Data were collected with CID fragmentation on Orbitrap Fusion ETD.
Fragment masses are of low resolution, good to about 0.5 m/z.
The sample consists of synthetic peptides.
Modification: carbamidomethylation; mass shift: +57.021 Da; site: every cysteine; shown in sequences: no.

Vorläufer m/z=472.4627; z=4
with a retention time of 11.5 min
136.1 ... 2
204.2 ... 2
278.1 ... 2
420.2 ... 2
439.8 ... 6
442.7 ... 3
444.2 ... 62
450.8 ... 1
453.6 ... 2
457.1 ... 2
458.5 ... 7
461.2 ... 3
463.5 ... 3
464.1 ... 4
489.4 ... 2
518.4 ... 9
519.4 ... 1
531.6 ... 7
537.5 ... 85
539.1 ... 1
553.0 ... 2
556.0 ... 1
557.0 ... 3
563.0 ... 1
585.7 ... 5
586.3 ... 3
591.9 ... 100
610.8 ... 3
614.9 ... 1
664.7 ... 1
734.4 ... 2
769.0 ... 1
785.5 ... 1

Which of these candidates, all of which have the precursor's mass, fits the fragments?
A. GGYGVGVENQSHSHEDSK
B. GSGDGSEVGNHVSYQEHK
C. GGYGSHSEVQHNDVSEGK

Answer: C
The number of matched b and y ions is 8 for A, 5 for B and 13 for C.

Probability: 0.99
Ion assignments: 136.1 (immonium Y) | 204.2 (y2) | 278.1 (b3) | 420.2 (y4) | 518.4 (y14^3) | 537.5 (y15^3) | 557.0 (y10^2) | 591.9 (y16^3) | 610.8 (y17^3)